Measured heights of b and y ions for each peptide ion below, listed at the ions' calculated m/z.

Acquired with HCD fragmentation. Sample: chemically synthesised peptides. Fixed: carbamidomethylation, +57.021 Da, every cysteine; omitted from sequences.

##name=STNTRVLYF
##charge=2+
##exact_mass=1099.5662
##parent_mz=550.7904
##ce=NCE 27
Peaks
166.09 ; intensité 55 = y1+ / 189.09 ; intensité 14 = b2+ / 329.15 ; intensité 57 = y2+ / 386.72 ; intensité 7 = b7++ / 442.23 ; intensité 2 = y3+ / 468.25 ; intensité 6 = b8++ / 560.28 ; intensité 11 = b5+ / 659.35 ; intensité 20 = b6+ / 697.40 ; intensité 5 = y5+ / 772.43 ; intensité 100 = b7+ /
798.45 ; intensité 11 = y6+ / 912.49 ; intensité 44 = y7+ / 935.49 ; intensité 66 = b8+
$$$$

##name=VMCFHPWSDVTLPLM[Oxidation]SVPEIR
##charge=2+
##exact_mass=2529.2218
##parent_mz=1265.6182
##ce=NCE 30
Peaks
175.12 ; intensité 13 = y1+ / 231.12 ; intensité 3 = b2+ / 288.20 ; intensité 12 = y2+ / 391.15 ; intensité 21 = b3+ / 514.30 ; intensité 31 = y4+ / 538.22 ; intensité 4 = b4+ / 613.37 ; intensité 3 = y5+ / 675.27 ; intensité 100 = b5+ / 700.40 ; intensité 10 = y6+ / 772.33 ; intensité 7 = b6+ /
958.41 ; intensité 10 = b7+ / 997.01 ; intensité 12 = y17++ / 1045.44 ; intensité 3 = b8+ / 1057.57 ; intensité 51 = y9+ / 1070.55 ; intensité 3 = y18++ / 1150.56 ; intensité 8 = y19++ / 1160.47 ; intensité 16 = b9+ / 1170.66 ; intensité 7 = y10+ / 1259.53 ; intensité 11 = b10+ / 1271.70 ; intensité 13 = y11+ /
1360.58 ; intensité 7 = b11+ / 1370.77 ; intensité 8 = y12+ / 1473.67 ; intensité 19 = b12+ / 1485.80 ; intensité 3 = y13+ / 1572.83 ; intensité 4 = y14+ / 1855.96 ; intensité 31 = y16+
$$$$

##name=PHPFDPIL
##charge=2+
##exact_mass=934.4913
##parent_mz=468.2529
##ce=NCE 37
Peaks
132.10 ; intensité 32 = y1+ / 235.12 ; intensité 100 = b2+ / 245.19 ; intensité 2 = y2+ / 297.64 ; intensité 18 = b5++ / 332.17 ; intensité 4 = b3+ / 342.24 ; intensité 2 = y3+ / 479.24 ; intensité 14 = b4+ / 594.27 ; intensité 73 = b5+ / 691.32 ; intensité 12 = b6+ / 804.40 ; intensité 2 = b7+
$$$$

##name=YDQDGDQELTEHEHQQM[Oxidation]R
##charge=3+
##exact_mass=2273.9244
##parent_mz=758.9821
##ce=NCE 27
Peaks
175.12 ; intensité 10 = y1+ / 279.10 ; intensité 35 = b2+ / 407.16 ; intensité 15 = b3+ / 491.22 ; intensité 10 = y7++ / 522.18 ; intensité 15 = b4+ / 555.74 ; intensité 10 = y8++ / 578.27 ; intensité 10 = y4+ / 606.26 ; intensité 20 = y9++ / 662.81 ; intensité 15 = y10++ / 715.33 ; intensité 15 = y5+ /
727.33 ; intensité 45 = y11++ / 791.36 ; intensité 35 = y12++ / 848.87 ; intensité 15 = y13++ / 877.38 ; intensité 100 = y14++ / 934.90 ; intensité 100 = y15++ / 998.92 ; intensité 40 = y16++ / 1056.44 ; intensité 60 = y17++
$$$$